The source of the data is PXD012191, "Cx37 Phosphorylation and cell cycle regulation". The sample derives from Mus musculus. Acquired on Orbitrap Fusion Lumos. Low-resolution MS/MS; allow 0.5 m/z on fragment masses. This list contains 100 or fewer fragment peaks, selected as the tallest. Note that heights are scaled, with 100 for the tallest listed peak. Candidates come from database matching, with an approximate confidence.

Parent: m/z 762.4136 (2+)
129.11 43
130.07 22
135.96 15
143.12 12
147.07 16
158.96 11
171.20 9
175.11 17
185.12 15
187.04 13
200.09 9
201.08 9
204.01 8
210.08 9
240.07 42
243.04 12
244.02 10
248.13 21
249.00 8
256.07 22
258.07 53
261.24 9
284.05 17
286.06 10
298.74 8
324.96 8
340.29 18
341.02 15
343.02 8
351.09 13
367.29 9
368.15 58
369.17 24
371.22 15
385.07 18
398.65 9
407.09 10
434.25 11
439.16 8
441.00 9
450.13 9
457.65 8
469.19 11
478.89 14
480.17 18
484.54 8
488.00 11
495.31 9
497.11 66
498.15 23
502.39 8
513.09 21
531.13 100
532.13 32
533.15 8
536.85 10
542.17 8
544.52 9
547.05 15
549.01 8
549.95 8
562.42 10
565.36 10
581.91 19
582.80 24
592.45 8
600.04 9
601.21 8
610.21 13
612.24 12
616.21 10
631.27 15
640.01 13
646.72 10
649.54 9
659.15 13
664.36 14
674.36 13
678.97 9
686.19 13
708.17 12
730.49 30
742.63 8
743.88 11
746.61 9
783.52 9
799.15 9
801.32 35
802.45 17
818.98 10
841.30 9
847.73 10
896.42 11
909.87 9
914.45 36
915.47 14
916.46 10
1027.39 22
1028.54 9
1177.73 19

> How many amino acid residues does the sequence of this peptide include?
Residue count: 13.

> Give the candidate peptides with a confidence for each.
(-nh3)-QQQEILAAKPWTK
P(correct): 99%

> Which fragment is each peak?
129.11: y1-H2O, 147.07: y1, 158.96: Imm-W, 240.07: b2, 248.13: y2, 351.09: b3-NH3, 368.15: b3, 434.25: y3, 457.65: y8++, 469.19: a4, 480.17: b4-NH3, 497.11: b4, 498.15: b4 iso1, 531.13: y4, 532.13: y4 iso1, 610.21: b5, 659.15: y5, 730.49: y6, 801.32: y7, 802.45: y7 iso1, 914.45: y8, 915.47: y8 iso1, 1027.39: y9, 1028.54: y9 iso1

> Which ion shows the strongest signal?
Peak at m/z 531.13, assigned y4: the last 4 residues (PWTK), charge 1+.

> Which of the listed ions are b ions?
b2, b3, b4 and b5.